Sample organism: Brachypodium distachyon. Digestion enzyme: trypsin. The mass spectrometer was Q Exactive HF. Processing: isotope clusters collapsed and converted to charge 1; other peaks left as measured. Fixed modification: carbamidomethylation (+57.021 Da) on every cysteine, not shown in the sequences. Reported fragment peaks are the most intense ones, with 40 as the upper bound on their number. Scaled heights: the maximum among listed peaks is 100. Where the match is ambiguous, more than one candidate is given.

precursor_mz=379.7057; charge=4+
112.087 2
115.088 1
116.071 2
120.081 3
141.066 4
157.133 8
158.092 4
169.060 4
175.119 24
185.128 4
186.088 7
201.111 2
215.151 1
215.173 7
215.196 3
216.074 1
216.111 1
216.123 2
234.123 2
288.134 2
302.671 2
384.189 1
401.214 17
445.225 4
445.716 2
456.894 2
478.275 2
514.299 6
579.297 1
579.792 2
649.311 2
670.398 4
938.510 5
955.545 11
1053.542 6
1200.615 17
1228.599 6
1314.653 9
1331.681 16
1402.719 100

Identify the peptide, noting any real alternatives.
IANFDRERIPER
Est. probability: 99%

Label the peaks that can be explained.
1402.719 y11 | 175.119 y1 | 401.214 y3 | 1200.615 y9-NH3 | 1331.681 y10 | 955.545 y7 | 1314.653 y10-NH3 | 157.133 a2 | 186.088 int. AN | 514.299 y4 | 1053.542 y8-NH3 | 938.510 y7-NH3 | 670.398 y5 | 185.128 b2 | 158.092 y1-NH3 | 120.081 immonium F | 112.087 immonium R-NH3 | 201.111 y3++ | 478.275 y7++ | 384.189 y3-NH3

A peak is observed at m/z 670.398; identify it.
m/z 670.398 is labelled y5, which refers to the last 5 residues (RIPER), charge 1+.

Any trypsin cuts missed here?
2 skipped, after R6 and R8.

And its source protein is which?
Catalase (LOC100826491, I1HA44), residues 51 to 62.